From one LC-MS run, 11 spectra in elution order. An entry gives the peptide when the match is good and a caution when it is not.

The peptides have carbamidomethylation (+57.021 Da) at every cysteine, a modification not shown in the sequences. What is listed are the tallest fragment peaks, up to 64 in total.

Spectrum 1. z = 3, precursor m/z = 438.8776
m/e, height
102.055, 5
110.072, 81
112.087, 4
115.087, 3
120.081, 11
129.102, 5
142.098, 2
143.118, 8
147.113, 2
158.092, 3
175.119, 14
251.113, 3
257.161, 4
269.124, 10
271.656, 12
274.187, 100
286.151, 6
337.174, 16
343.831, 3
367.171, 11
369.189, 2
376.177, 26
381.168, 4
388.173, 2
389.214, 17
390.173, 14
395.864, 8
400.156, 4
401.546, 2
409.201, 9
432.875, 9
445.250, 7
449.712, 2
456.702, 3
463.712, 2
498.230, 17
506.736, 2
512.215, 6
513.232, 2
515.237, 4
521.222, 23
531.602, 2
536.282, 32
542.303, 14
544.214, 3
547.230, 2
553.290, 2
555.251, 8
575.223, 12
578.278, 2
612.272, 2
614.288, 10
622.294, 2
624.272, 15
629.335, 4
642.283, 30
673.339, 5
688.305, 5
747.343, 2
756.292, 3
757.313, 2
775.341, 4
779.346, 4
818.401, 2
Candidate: ERPDGSHFDVR (confident)
Fragment ions: 102.06 a1, 110.07 H immonium, 112.09 R-NH3 immonium, 120.08 F immonium, 158.09 y1-NH3, 175.12 y1, 257.16 y2-NH3, 269.12 b2-NH3, 274.19 y2, 286.15 b2, 337.17 y5++, 343.83 y9+++, 369.19 int. RPD, 381.17 b7-H2O++, 389.21 y3, 390.17 b7++, 395.86 y10+++, 409.20 y7++, 432.88 p-H2O+++, 463.71 b8++, 498.23 b4, 512.22 b9-H2O++, 515.24 y9++, 521.22 b9++, 536.28 y4, 555.25 b5, 614.29 a6, 624.27 b6-H2O, 642.28 b6, 673.34 y5, 779.35 b7

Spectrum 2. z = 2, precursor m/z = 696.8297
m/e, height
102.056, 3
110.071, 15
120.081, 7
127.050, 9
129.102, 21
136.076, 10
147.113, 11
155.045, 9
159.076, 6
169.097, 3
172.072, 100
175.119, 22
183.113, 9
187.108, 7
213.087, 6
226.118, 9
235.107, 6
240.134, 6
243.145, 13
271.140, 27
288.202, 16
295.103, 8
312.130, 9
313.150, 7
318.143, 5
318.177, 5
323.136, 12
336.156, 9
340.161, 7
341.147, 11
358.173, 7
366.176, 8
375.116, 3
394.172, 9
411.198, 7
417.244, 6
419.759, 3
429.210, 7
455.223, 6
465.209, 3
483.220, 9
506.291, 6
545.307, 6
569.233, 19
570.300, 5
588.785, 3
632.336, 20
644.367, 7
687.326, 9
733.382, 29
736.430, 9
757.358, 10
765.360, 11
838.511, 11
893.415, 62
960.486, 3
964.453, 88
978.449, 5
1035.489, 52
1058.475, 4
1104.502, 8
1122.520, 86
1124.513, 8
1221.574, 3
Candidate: GNVSAACTSQELR (confident)
Fragment ions: 102.06 E immonium, 155.05 b2-NH3, 159.08 int. SA, 169.10 int. VS-H2O, 172.07 b2, 175.12 y1, 187.11 int. VS, 243.15 a3, 271.14 b3, 288.20 y2, 340.16 b4-H2O, 341.15 b4-NH3, 358.17 b4, 411.20 b5-H2O, 417.24 y3, 429.21 b5, 483.22 b6-NH3, 545.31 y4, 632.34 y5, 733.38 y6, 893.42 y7, 964.45 y8, 1035.49 y9, 1104.50 y10-H2O, 1122.52 y10

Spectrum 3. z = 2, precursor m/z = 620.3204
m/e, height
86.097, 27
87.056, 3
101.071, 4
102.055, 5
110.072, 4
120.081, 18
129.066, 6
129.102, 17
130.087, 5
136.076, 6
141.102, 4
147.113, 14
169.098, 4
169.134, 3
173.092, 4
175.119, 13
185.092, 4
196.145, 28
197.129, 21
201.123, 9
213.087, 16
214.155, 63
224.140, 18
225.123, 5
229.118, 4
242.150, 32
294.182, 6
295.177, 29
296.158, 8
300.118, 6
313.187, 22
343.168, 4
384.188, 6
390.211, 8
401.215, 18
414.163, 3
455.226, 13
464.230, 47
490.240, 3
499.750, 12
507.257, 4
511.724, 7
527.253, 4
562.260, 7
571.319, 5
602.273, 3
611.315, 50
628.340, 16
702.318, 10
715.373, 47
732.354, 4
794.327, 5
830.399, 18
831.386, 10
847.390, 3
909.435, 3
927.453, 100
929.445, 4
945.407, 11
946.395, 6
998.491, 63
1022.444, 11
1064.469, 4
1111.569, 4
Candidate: QIAPDSGGLPER (confident)
Fragment ions: 86.10 L/I immonium, 101.07 a1, 102.06 E immonium, 141.10 int. AP-CO, 169.10 int. AP, 175.12 y1, 185.09 int. PD-CO, 213.09 int. PD, 214.16 a2, 224.14 b2-H2O, 225.12 b2-NH3, 242.15 b2, 295.18 b3-H2O, 296.16 b3-NH3, 300.12 int. PDS, 313.19 b3, 384.19 y3-NH3, 401.22 y3, 414.16 int. PDSGG, 455.23 y9-H2O++, 464.23 y9++, 499.75 y10++, 507.26 b5-H2O, 571.32 y5, 611.32 p-H2O++, 628.34 y6, 715.37 y7, 830.40 y8, 909.44 y9-H2O, 927.45 y9, 998.49 y10, 1111.57 y11

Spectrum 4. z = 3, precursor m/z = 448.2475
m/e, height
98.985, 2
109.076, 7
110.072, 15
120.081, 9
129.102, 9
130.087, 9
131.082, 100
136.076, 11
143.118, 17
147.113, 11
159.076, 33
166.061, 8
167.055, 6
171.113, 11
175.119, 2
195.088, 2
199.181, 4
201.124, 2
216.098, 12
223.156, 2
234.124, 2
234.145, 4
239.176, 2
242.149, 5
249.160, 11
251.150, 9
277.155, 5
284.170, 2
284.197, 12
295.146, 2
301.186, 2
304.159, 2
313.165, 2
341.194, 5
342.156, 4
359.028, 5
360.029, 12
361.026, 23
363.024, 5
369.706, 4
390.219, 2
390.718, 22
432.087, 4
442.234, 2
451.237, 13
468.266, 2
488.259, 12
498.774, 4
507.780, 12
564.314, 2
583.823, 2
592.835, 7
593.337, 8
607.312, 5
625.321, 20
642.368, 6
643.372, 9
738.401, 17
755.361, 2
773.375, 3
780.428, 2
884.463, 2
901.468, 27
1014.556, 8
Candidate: SAGLIYLHFGHK (confident)
Fragment ions: 110.07 H immonium, 120.08 F immonium, 129.10 y1-H2O, 130.09 y1-NH3, 131.08 a2, 136.08 Y immonium, 143.12 int. GL-CO, 147.11 y1, 159.08 b2, 171.11 int. GL, 195.09 int. GH, 216.10 b3, 223.16 int. LH-CO, 242.15 int. AGL, 249.16 int. IY-CO, 251.15 int. LH, 277.16 int. IY, 284.17 y2, 284.20 int. GLI, 313.17 y5++, 341.19 y3, 342.16 int. HFG, 369.71 y6++, 451.24 y7++, 488.26 y4, 507.78 y8++, 564.31 y9++, 592.84 y10++, 593.34 y10++ iso1, 625.32 y5, 738.40 y6, 901.47 y7, 1014.56 y8

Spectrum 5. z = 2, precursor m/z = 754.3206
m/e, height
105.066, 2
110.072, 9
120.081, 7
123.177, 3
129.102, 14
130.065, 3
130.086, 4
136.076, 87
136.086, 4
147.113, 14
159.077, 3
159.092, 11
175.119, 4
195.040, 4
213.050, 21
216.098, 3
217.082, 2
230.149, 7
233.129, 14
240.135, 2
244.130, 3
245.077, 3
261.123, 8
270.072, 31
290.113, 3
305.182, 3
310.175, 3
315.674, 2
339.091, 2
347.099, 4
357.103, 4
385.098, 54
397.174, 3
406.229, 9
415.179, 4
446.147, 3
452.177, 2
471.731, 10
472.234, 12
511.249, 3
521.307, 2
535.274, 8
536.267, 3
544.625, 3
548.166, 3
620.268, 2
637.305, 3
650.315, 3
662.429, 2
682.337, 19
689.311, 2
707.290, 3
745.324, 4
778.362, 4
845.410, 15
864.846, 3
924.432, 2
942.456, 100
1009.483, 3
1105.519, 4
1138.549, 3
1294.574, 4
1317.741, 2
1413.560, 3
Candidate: DN(+0.98)GDYPYFETSAK (leaning); DNGDYPYFETSAK selected as M+1 (doubtful)
Fragment ions (best match): 120.08 F immonium, 129.10 y1-H2O, 130.09 y1-NH3, 136.08 Y immonium, 147.11 y1, 159.08 int. SA, 213.05 b2-H2O, 233.13 int. YP-CO, 261.12 int. YP, 270.07 b3-H2O, 305.18 y3, 385.10 b4-H2O, 406.23 y4, 471.73 y8++, 472.23 y8++ iso1, 535.27 y5, 548.17 b5-H2O, 682.34 y6, 845.41 y7, 942.46 y8, 1105.52 y9

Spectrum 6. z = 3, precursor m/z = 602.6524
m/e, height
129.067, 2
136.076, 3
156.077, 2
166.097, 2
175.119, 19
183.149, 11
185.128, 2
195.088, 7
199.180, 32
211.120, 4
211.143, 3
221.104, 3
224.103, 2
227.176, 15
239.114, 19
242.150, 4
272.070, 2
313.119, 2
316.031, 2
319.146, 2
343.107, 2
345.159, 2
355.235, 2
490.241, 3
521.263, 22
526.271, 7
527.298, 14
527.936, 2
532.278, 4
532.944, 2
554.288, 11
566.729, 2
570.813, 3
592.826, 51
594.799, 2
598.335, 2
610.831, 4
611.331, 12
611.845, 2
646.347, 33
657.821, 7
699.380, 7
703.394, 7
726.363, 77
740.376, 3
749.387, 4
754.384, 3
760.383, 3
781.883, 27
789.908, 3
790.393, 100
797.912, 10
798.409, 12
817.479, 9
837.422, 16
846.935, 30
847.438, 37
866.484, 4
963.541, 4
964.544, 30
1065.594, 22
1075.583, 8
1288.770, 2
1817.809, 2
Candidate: ILQCALNRPAFFAER (confident)
Fragment ions: 175.12 y1, 185.13 int. AL, 199.18 a2, 227.18 b2, 242.15 int. LQ, 345.16 int. CAL, 355.24 b3, 554.29 y9++, 610.83 y10++, 646.35 y11++, 699.38 b6, 726.36 y12++, 740.38 y6, 781.88 y13-NH3++, 790.39 y13++, 837.42 y7, 846.94 y14++, 847.44 y14++ iso1

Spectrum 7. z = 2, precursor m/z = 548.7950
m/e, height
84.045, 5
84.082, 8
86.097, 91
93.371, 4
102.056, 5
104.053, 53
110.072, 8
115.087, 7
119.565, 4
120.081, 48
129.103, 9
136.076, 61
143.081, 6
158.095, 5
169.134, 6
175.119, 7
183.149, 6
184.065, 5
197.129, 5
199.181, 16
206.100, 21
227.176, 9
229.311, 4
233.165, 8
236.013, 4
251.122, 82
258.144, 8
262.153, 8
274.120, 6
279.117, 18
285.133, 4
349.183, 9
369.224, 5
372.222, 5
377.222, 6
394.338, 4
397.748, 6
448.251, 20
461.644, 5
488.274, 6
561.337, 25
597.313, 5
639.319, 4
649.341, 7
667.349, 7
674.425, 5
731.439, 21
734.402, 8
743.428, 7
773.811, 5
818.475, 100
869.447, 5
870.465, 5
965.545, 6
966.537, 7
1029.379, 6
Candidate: MFSGLLVSSR (confident)
Fragment ions: 86.10 L/I immonium, 104.05 M immonium, 120.08 F immonium, 158.10 y1-NH3, 175.12 y1, 199.18 int. LL-CO, 227.18 int. LL, 251.12 a2, 258.14 int. SGL, 262.15 y2, 279.12 b2, 349.18 y3, 448.25 y4, 561.34 y5, 649.34 b6, 674.43 y6, 731.44 y7, 818.48 y8, 965.55 y9

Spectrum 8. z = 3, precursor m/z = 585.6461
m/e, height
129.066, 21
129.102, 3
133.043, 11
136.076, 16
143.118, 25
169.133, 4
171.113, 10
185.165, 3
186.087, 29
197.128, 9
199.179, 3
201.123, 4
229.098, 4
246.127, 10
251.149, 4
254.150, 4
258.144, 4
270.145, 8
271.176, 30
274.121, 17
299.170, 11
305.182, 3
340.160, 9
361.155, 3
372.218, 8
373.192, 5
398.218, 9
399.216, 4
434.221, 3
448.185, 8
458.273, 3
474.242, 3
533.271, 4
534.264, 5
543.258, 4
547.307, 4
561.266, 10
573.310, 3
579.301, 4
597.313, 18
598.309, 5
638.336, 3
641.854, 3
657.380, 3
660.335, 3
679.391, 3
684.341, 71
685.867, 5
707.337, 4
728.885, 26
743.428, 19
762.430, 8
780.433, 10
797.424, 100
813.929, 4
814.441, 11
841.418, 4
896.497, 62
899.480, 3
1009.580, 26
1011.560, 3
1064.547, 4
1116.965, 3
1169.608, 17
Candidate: GAGLSSLCLVLSTRPHS (confident)
Fragment ions: 129.07 b2, 133.04 C(cam) immonium, 143.12 int. GL-CO, 171.11 int. GL, 186.09 b3, 201.12 int. LS, 246.13 int. LC-CO, 258.14 int. GLS, 271.18 a4, 274.12 int. LC, 299.17 b4, 340.16 y3, 361.16 int. SLC, 373.19 int. CLV, 399.22 y7++, 448.19 int. SSLC, 458.27 int. LSTR, 579.30 y5-H2O, 597.31 y5, 641.85 y11++, 684.34 y6, 728.89 y13++, 797.42 y7, 813.93 y15++, 841.42 b9-H2O, 896.50 y8, 1009.58 y9, 1169.61 y10

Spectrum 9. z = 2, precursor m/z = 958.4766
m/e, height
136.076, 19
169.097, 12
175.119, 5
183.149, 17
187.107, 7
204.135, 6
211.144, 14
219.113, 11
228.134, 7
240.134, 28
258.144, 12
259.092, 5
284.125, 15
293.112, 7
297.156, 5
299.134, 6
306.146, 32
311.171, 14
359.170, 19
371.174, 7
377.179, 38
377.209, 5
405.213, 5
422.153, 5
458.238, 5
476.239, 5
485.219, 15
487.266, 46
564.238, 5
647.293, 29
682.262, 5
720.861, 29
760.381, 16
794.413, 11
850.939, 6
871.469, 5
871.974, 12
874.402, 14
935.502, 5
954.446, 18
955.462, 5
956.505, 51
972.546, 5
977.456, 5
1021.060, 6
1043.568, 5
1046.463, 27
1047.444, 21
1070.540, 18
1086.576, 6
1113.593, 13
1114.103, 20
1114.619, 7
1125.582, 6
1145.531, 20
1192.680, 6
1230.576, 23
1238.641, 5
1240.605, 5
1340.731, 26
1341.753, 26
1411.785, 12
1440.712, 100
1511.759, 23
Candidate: VSAFAPICNPVLCPWGK (fairly confident)
Fragment ions: 169.10 b2-H2O, 183.15 int. PI-CO, 187.11 b2, 204.14 y2, 211.14 int. PI, 219.11 int. AF, 240.13 b3-H2O, 258.14 b3, 306.15 int. SAF, 311.17 int. NPV, 371.17 int. PIC, 377.18 int. SAFA, 405.21 b4, 458.24 b5-H2O, 485.22 int. PICN, 487.27 y4, 647.29 y5, 720.86 y12++, 760.38 y6, 956.51 y8, 1070.54 y9, 1230.58 y10, 1440.71 y12, 1511.76 y13

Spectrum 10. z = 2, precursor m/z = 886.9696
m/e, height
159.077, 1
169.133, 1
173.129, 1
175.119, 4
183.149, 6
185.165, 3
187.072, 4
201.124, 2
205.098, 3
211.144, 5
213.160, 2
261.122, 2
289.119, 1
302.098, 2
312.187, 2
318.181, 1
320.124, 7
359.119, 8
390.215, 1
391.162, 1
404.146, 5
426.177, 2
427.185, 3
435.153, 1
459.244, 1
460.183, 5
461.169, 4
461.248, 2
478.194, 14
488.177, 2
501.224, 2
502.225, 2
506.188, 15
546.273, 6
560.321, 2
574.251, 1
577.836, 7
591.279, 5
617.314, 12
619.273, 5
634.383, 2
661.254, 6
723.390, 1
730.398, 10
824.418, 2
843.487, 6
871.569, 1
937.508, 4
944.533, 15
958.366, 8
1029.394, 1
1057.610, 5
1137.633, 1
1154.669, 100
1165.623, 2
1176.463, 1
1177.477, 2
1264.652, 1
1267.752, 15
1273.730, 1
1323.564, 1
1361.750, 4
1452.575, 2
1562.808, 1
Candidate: DADGFLPITLIASFHR (confident)
Fragment ions: 159.08 a2, 175.12 y1, 183.15 int. LP-CO, 187.07 b2, 205.10 int. GF, 211.14 int. LP, 302.10 b3, 318.18 int. GFL, 320.12 int. DGF, 359.12 b4, 391.16 int. ADGF, 459.24 y3, 478.19 a5, 488.18 b5-H2O, 506.19 b5, 546.27 y4, 577.84 y10++, 591.28 a6, 617.31 y5, 619.27 b6, 634.38 y11++, 730.40 y6, 843.49 y7, 944.53 y8, 1057.61 y9, 1137.63 y10-NH3, 1154.67 y10, 1267.75 y11

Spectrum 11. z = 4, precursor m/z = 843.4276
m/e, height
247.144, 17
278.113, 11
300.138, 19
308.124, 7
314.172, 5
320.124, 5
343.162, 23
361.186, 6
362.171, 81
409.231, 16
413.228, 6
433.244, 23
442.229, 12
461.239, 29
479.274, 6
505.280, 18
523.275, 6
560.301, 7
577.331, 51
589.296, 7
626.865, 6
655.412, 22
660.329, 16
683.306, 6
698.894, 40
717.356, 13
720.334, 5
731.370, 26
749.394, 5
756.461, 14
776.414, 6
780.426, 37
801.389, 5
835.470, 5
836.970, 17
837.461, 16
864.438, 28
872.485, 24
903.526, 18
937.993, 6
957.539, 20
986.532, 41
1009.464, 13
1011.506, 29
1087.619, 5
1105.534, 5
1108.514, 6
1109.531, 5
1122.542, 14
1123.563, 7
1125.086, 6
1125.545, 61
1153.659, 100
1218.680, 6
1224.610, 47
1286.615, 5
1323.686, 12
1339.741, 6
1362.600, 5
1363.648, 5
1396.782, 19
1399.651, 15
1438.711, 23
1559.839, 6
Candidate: NLDVFQYELYNPMALYGSVPVLLAHNPHR (confident)
Fragment ions: 278.11 int. YN, 300.14 int. PMA, 308.12 int. YGS, 343.16 b3, 409.23 y3, 442.23 b4, 479.27 y8++, 523.28 y4, 577.33 y10++, 589.30 b5, 626.87 y11++, 660.33 y5, 698.89 y13++, 717.36 b6, 731.37 y6, 780.43 y14++, 836.97 y15++, 872.49 y16++, 937.99 y17++, 957.54 y8, 986.53 y18++, 1009.46 b8, 1105.53 b9-NH3, 1122.54 b9, 1125.09 y20++, 1153.66 y10, 1339.74 y12, 1396.78 y13, 1399.65 b11, 1559.84 y14
Looks chimeric with: VFDVVNFDMINMLK (2+), giving 247.14 b2, 362.17 b3, 461.24 b4, 505.28 y4, 1011.51 y8, 1125.55 y9, 1224.61 y10, 1323.69 y11, 1438.71 y12

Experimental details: The material is from Homo sapiens. Sample conditions: run type: fraction series; strain: Hep3B; material: cells; health: hepatocellular carcinoma; method: Q Exactive, data-dependent LC-MS/MS; fraction: fraction 19. Acquired with HCD fragmentation.